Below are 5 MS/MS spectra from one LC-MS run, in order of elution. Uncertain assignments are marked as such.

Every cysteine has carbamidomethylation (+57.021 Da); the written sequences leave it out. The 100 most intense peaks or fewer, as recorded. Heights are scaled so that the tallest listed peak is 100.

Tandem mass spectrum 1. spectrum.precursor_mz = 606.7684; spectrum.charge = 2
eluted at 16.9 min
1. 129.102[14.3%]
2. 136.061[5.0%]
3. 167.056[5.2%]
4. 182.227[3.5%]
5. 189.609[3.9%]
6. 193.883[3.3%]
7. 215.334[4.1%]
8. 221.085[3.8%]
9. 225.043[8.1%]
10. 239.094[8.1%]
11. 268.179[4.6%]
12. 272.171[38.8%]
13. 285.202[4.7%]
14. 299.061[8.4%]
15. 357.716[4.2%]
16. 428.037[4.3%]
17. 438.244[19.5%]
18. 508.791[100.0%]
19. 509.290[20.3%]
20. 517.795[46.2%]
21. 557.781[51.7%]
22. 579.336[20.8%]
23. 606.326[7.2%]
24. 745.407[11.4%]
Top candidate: KRPQS[Phospho]PS[Phospho]PR
Estimated probability: 0.90
Also possible: none found
Assignments: 272.17 y2+, 285.20 b2+, 438.24 y4-H3PO4+, 268.18 b2-NH3+, 579.34 b5-H3PO4+, 557.78 p-H3PO4++

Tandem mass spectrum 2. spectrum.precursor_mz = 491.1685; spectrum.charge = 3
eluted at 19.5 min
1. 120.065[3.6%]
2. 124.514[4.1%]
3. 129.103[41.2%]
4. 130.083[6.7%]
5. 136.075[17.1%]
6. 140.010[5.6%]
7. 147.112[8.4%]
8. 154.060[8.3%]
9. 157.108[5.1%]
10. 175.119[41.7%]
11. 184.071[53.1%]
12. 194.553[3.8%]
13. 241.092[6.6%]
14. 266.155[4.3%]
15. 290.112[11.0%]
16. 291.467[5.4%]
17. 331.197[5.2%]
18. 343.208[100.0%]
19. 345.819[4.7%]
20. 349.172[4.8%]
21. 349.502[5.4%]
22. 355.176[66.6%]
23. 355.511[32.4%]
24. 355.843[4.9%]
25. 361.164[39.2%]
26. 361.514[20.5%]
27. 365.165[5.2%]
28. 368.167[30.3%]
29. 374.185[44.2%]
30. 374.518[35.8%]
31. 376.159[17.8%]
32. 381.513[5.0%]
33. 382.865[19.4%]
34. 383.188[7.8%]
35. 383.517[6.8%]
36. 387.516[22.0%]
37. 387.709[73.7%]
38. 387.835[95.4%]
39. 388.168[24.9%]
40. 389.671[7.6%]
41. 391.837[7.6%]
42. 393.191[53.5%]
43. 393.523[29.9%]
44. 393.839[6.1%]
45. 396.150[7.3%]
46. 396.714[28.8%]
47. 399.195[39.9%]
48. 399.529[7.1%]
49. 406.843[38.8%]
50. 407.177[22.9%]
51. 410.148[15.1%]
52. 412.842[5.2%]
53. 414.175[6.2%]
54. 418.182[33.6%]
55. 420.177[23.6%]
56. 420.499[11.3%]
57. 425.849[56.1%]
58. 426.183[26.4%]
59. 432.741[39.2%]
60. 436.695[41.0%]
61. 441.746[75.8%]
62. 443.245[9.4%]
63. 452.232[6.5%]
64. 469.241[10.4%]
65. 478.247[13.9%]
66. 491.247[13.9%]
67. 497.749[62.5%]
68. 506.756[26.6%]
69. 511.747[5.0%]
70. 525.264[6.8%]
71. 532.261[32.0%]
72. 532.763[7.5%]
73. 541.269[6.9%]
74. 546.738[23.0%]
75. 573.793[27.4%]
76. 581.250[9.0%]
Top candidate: none found

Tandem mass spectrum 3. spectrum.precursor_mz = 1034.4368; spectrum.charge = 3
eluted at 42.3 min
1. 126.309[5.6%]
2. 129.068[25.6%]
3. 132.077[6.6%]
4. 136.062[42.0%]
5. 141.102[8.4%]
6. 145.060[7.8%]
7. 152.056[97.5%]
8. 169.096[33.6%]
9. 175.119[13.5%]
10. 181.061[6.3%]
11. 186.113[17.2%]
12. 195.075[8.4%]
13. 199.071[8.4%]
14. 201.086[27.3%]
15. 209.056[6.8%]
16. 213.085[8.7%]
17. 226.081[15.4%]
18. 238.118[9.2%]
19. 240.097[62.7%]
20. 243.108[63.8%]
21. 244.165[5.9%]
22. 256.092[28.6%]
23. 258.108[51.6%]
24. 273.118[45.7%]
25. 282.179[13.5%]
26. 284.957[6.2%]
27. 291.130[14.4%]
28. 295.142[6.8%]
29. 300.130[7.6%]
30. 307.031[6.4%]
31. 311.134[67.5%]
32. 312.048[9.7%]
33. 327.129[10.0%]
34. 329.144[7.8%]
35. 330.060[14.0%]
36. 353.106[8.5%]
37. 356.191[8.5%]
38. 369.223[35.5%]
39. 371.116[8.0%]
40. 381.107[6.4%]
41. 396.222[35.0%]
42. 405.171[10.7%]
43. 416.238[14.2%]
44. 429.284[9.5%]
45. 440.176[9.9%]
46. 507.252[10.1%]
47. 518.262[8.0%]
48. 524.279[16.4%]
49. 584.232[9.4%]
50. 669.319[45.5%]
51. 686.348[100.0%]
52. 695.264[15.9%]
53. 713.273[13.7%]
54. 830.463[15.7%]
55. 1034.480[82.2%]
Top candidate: EQAEGSEPTSGTEGPEHSVNGPAS[Phospho]PALNQGS
Estimated probability: 0.20
Also possible: EQAEGS[Phospho]EPTSGTEGPEHSVNGPASPALNQGS [0.15]; EQAEGSEPTS[Phospho]GTEGPEHSVNGPASPALNQGS [0.10]; EQAEGSEPTSGTEGPEHS[Phospho]VNGPASPALNQGS [0.05]; none of these [0.50]
Assignments, assuming the first: 291.13 y3+, 405.17 y4+, 518.26 y5+, 686.35 y7+, 258.11 b2+, 329.14 b3+, 145.06 y2-H2O+, 273.12 y3-H2O+, 669.32 y7-NH3+, 240.10 b2-H2O+, 311.13 b3-H2O+, 440.18 b4-H2O+, 584.23 b6-H2O+, 713.27 b7-H2O+, 282.18 int(PAL), 300.13 int(NQG), 356.19 int(LNQ), 396.22 int(PALN), 524.28 int(PALNQ)

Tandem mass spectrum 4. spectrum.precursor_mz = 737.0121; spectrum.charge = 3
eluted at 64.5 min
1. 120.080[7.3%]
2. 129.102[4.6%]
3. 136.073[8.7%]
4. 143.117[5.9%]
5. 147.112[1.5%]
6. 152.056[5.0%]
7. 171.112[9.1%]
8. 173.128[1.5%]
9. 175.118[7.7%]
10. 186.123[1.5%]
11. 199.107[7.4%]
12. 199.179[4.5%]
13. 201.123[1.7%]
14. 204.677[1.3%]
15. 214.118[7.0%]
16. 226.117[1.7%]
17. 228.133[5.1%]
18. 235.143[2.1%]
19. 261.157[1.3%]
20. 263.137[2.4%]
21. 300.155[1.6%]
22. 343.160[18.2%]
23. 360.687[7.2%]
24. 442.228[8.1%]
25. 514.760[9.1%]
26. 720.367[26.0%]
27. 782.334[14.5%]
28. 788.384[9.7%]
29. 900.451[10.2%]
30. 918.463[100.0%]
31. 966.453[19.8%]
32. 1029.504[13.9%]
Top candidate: unidentified

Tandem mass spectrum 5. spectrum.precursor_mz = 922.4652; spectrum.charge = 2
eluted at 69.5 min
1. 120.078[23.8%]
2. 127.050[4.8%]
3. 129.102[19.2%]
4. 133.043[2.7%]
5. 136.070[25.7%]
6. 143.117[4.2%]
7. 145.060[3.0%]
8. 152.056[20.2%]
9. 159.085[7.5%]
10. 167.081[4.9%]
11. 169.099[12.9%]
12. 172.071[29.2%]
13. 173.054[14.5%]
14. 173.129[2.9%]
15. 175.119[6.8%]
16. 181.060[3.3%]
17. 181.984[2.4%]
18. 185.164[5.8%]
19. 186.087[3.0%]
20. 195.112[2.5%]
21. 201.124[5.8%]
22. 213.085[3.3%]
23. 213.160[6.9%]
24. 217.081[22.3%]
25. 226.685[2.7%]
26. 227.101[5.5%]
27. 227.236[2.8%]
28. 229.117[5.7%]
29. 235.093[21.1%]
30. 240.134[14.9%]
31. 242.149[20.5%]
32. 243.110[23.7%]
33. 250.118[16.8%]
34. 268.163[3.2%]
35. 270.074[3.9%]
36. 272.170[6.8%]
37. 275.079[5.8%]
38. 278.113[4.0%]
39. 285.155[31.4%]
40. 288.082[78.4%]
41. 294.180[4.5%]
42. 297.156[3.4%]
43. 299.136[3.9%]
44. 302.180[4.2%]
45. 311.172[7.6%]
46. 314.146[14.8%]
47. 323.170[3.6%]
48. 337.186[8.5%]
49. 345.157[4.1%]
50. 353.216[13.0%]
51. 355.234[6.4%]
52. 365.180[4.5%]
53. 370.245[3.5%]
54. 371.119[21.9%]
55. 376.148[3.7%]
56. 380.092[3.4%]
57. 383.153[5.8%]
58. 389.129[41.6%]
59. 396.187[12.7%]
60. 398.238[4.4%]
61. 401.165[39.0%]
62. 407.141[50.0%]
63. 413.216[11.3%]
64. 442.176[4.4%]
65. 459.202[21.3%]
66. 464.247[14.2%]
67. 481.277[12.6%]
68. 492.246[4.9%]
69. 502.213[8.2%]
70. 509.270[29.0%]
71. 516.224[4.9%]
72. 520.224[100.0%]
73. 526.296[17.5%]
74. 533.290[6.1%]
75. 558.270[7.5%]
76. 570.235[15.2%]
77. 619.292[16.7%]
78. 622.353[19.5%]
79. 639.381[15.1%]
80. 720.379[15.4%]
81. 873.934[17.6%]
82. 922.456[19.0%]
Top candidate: no peptide assigned

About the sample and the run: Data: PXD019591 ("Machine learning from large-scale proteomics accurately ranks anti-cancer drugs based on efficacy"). Sampled organism(s): Homo sapiens. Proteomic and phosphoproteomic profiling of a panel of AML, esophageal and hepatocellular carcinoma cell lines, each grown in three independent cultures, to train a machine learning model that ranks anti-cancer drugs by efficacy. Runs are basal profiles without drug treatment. Urea lysis, trypsin digestion, Oasis HLB desalting, TiO2 phosphopeptide enrichment; LC-MS/MS on Dionex UltiMate 3000 with Q Exactive Plus, 60 min gradient, data-dependent HCD acquisition. Recorded for this sample: material: cancer cell line. Peptides were produced with trypsin as the protease. Run on Q Exactive Plus.